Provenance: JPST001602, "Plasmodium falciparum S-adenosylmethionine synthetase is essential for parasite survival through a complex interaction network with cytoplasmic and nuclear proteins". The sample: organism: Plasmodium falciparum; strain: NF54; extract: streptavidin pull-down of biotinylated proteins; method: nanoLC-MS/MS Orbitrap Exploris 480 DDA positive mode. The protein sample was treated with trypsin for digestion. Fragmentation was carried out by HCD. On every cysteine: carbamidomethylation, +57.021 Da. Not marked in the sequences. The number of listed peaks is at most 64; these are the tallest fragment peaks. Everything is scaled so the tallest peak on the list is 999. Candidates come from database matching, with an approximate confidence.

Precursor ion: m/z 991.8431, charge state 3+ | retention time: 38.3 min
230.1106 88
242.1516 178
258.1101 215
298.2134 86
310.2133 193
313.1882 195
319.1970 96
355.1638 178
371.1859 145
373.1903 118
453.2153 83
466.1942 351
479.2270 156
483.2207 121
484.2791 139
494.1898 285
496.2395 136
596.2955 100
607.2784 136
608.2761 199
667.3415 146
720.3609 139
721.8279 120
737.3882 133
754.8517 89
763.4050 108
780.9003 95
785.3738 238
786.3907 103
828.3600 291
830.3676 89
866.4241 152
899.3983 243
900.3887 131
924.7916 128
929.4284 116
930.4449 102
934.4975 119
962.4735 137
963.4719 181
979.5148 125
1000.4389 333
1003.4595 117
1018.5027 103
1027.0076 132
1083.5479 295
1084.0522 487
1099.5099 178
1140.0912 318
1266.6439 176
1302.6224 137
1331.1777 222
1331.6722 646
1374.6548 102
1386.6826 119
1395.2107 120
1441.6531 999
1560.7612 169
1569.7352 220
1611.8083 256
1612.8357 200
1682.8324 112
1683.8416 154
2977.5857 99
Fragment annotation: 319.1970 (y3+ +TAK), 479.2270 (y4+ +C), 608.2761 (y5+ +E), 828.3600 (y7+ +GY), 899.3983 (y8+ +A), 1000.4389 (y9+ +T), 1099.5099 (y10+ +V), 1441.6531 (y13+ +PNM), 1569.7352 (y14+ +K), 785.3738 (y14++), 1682.8324 (y15+ +L), 962.4735 (y18++ +GAL), 1027.0076 (y19++ +E), 1083.5479 (y20++ +L), 1140.0912 (y21++ +L), 1266.6439 (y24++ +N(-nh3)GV), 1331.1777 (y25++ +E), 1395.2107 (y26++ +Q), 313.1882 (b3+ +ALQ), 1018.5027 (y19-NH3++), 1386.6826 (y26-NH3++), 242.1516 (int(LQ)), 258.1101 (int(QE)), 298.2134 (int(ALL)), 1084.0522 (y20++ isotope), 1331.6722 (y25++ isotope), 1683.8416 (y15+ isotope)
Candidates:
1. ALQEN(-nh3)GVLLEGALLKPNMVTAGYECTAK (leaning, 70%)
Measured neutral mass: 2972.507 Da